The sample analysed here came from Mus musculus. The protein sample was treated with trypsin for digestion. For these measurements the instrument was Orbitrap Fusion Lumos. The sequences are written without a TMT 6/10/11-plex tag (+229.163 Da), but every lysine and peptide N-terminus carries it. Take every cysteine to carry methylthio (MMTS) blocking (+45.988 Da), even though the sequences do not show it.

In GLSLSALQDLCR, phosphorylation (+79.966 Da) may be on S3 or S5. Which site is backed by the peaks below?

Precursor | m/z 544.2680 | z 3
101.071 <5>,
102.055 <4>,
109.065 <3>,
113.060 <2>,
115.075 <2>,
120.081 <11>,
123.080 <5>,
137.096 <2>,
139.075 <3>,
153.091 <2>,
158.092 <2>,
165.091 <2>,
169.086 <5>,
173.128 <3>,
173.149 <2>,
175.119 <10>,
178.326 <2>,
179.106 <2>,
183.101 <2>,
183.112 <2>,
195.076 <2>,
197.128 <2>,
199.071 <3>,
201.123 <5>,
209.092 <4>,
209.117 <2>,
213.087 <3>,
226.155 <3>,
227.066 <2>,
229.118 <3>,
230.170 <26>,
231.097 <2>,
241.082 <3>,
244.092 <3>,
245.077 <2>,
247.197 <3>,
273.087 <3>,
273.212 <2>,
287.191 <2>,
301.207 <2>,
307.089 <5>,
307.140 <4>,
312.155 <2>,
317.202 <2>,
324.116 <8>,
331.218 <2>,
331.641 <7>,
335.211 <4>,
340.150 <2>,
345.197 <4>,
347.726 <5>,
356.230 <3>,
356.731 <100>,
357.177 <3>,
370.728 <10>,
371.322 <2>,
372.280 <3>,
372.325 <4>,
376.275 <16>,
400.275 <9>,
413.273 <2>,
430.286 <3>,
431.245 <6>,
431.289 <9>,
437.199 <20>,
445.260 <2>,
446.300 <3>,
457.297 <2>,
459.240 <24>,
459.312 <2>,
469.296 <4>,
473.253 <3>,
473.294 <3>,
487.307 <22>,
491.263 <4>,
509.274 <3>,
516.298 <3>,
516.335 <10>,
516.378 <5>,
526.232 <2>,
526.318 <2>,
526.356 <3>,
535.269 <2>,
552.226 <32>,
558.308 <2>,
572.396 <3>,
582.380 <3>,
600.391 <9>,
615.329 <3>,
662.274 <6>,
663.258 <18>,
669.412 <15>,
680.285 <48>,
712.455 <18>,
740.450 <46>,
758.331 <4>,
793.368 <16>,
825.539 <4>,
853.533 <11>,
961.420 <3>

GLSLS(+79.97)ALQDLCR, with S5 as the site. Compatible with b3 at 487.307 and b4 at 600.391: S5. Not compatible: S3.

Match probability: 0.99
Ions assigned: 680.285 y5, 740.450 b6-H3PO4, 552.226 y4, 230.170 cleaved tag, 487.307 b3, 437.199 y3, 663.258 y5-NH3, 793.368 y6, 669.412 b5-H3PO4, 853.533 b7-H3PO4, 175.119 y1, 400.275 b2, 600.391 b4, 324.116 y2, 331.641 y5-H2O++, 662.274 y5-H2O, 101.071 Q immonium, 307.089 y2-NH3, 201.123 internal LS, 469.296 b3-H2O, 244.092 internal QD, 372.280 a2, 229.118 internal DL, 357.177 internal LQD, 173.128 internal LS-CO, 582.380 b4-H2O, 572.396 a4, 459.312 a3, 287.191 b1, 158.092 y1-NH3, 183.112 internal LS-H2O